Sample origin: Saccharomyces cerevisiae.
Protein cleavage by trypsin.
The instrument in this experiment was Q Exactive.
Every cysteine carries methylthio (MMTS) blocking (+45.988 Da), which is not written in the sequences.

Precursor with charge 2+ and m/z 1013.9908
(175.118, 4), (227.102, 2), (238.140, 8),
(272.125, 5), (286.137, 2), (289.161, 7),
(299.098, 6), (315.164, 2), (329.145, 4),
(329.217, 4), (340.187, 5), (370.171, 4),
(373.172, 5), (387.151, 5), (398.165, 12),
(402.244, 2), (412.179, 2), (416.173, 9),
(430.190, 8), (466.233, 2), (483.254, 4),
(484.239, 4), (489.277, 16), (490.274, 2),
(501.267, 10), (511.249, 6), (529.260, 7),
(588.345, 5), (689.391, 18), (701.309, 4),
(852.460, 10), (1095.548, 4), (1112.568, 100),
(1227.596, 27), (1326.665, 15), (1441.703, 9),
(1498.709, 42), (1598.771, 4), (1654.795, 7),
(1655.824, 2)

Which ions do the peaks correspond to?
| m/z | ion |
|---|---|
| 175.118 | y1+ |
| 289.161 | y2+ |
| 402.244 | y3+ |
| 489.277 | y4+ |
| 588.345 | y5+ |
| 689.391 | y6+ |
| 852.460 | y7+ |
| 1112.568 | y9+ |
| 1227.596 | y10+ |
| 1326.665 | y11+ |
| 1441.703 | y12+ |
| 1498.709 | y13+ |
| 1654.795 | y15+ |
| 286.137 | b3+ |
| 373.172 | b4+ |
| 430.190 | b5+ |
| 529.260 | b6+ |
| 701.309 | b8+ |
| 1095.548 | y9-NH3+ |
| 412.179 | b5-H2O+ |
| 511.249 | b6-H2O+ |
| 501.267 | a6+ |
| 272.125 | VGD internal |
| 315.164 | SLN internal |
| 329.145 | GVGD internal |
| 387.151 | GDVD internal |

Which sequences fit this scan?
GDLSGVGDVDPYYTVSLNR (99%)

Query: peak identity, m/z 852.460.
The signal at m/z 852.460 corresponds to y7+, namely the last 7 residues (YTVSLNR), charge 1+.

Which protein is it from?
Tricalbin-3 (TCB3, Q03640), residues 811 to 829.